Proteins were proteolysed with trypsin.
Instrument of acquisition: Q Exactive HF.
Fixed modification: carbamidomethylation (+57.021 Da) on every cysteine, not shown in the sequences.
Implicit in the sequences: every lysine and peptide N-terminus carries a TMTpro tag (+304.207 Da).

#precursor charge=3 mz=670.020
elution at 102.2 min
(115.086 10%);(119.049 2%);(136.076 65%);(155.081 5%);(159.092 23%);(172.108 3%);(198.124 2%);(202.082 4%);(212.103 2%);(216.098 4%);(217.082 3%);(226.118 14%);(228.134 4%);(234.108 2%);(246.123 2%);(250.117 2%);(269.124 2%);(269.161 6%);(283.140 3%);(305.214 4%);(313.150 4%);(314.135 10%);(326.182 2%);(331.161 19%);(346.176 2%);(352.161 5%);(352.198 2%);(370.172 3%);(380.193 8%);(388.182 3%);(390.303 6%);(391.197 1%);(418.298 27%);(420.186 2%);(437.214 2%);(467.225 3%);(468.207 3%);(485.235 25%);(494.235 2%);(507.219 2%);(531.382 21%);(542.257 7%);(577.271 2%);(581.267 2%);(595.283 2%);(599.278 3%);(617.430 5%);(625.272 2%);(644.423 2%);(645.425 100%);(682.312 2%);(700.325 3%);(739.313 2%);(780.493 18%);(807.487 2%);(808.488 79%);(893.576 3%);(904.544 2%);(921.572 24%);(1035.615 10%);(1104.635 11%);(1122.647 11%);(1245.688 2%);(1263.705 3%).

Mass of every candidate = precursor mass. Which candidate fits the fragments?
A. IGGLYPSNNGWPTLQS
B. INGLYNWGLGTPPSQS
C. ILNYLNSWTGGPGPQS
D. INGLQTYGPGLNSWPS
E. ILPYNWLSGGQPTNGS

Option: C; peptide: ILNYLNSWTGGPGPQS. The b and y ions that match come to 4 for A, 2 for B, 14 for C, 1 for D and 2 for E.

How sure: very strong, 99%
Marked peaks:
m/z 234.108: y2
m/z 331.161: y3
m/z 388.182: y4
m/z 485.235: y5
m/z 542.257: y6
m/z 599.278: y7
m/z 700.325: y8
m/z 418.298: b1
m/z 531.382: b2
m/z 645.425: b3
m/z 808.488: b4
m/z 921.572: b5
m/z 1035.615: b6
m/z 1122.647: b7
m/z 216.098: y2-H2O
m/z 217.082: y2-NH3
m/z 313.150: y3-H2O
m/z 314.135: y3-NH3
m/z 370.172: y4-H2O
m/z 467.225: y5-H2O
m/z 468.207: y5-NH3
m/z 581.267: y7-H2O
m/z 682.312: y8-H2O
m/z 904.544: b5-NH3
m/z 1104.635: b7-H2O
m/z 390.303: a1
m/z 617.430: a3
m/z 780.493: a4
m/z 893.576: a5
m/z 155.081: int. GP
m/z 198.124: int. PQ-CO
m/z 202.082: int. NS
m/z 212.103: int. GGP
m/z 226.118: int. PQ
m/z 228.134: int. LN
m/z 269.124: int. GGPG
m/z 283.140: int. GPQ
m/z 380.193: int. PGPQ
m/z 391.197: int. LNY
m/z 136.076: imm Y
m/z 159.092: imm W
m/z 305.214: intact tag